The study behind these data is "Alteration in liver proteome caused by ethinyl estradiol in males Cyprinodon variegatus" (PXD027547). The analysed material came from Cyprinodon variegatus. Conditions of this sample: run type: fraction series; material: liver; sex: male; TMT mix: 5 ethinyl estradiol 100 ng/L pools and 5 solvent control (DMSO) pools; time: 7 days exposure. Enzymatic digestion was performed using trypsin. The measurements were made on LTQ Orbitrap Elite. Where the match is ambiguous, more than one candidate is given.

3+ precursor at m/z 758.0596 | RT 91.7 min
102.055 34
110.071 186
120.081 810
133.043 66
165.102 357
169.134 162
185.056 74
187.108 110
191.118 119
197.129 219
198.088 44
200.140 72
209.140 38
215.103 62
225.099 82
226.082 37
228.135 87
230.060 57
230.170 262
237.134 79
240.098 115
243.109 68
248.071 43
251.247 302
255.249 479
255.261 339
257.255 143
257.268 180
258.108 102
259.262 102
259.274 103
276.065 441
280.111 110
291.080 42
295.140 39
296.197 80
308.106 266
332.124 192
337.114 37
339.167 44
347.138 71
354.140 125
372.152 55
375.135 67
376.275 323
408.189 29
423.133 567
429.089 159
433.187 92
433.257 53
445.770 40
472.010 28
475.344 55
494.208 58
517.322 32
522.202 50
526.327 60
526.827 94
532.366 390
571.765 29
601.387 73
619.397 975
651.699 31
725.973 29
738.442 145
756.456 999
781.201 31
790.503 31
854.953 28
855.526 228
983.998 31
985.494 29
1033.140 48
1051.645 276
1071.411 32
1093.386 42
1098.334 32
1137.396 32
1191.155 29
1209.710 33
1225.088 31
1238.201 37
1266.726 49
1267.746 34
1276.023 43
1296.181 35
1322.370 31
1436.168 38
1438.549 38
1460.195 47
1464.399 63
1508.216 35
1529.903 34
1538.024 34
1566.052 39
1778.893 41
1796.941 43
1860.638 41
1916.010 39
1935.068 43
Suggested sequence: FC(+57.02)DVEQNLGGTPVVHSGVK(+229.16)
Estimated confidence: near certain, 99%
Elemental formula: C96[13C]4H159N26[15N]O31S
Calculated mass: 2271.1521 Da
Mass error: +2.2 ppm
Matched intensity: 65%
Measured neutral mass: 2271.157 Da
Order not shown by the fragments: F1-C2, E5-L8, G10-T11, P12-V13
Interpreted peaks: 102.055 is immonium E, 110.071 is immonium H, 120.081 is immonium F, 133.043 is immonium C(cam), 169.134 is internal-PV-CO, 187.108 is internal-DV-CO, 197.129 is internal-PV, 200.140 is internal-NL-CO, 209.140 is internal-VH-CO, 215.103 is internal-DV, 225.099 is internal-HS, 228.135 is internal-NL, 230.170 is cleaved tag, 237.134 is internal-VH, 240.098 is internal-EQ-H2O, 243.109 is internal-QN, 248.071 is internal-C(+57.02)D-CO, 258.108 is internal-EQ, 276.065 is internal-C(+57.02)D, 280.111 is a(2)+, 296.197 is internal-PVV, 308.106 is b(2)+, 354.140 is internal-EQN-H2O, 372.152 is internal-EQN, 375.135 is internal-C(+57.02)DV, 376.275 is y(1)+, 423.133 is b(3)+, 433.257 is internal-PVVH, 475.344 is y(2)+, 494.208 is a(4)+, 517.322 is y(8)-H2O++, 522.202 is b(4)+, 526.327 is y(8)++, 532.366 is y(3)+, 601.387 is y(4)-H2O+, 619.397 is y(4)+, 738.442 is y(5)-H2O+, 756.456 is y(5)+, 855.526 is y(6)+, 1051.645 is y(8)+, 1209.710 is y(10)+, 1266.726 is y(11)+